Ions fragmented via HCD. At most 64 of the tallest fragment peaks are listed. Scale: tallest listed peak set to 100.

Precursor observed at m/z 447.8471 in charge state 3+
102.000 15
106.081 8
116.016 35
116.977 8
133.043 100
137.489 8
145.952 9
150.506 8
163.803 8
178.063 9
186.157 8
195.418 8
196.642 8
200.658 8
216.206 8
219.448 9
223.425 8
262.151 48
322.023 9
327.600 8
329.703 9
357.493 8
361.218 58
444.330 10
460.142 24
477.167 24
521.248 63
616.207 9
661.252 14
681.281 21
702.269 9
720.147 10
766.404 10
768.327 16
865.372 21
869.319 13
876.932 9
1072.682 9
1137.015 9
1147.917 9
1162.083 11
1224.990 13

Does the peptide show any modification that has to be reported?
Yes, this peptide has carbamidomethylation on C1, carbamidomethylation on C2, carbamidomethylation on C6 and carbamidomethylation on C7.

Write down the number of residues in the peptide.
Number of residues: 10.

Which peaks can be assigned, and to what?
262.151	y2 +SR
361.218	y3 +V
521.248	y4 +C[Carbamidomethyl]
681.281	y5 +C[Carbamidomethyl]
865.372	y7 +PS
477.167	b3 +C[Carbamidomethyl]C[Carbamidomethyl]R
661.252	b5 +PS
460.142	b3-17
133.043	a1

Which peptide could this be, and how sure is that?
C[Carbamidomethyl]C[Carbamidomethyl]RPSC[Carbamidomethyl]C[Carbamidomethyl]VSR
Confidence: 99%

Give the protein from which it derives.
Keratin-associated protein 4-4 (KRTAP4-4, Q9BYR3), residues 145 to 154 (not unique: other genes encoding it, 1).

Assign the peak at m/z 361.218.
You are looking at y3 at m/z 361.218, which corresponds to the last 3 residues (VSR), charge 1+.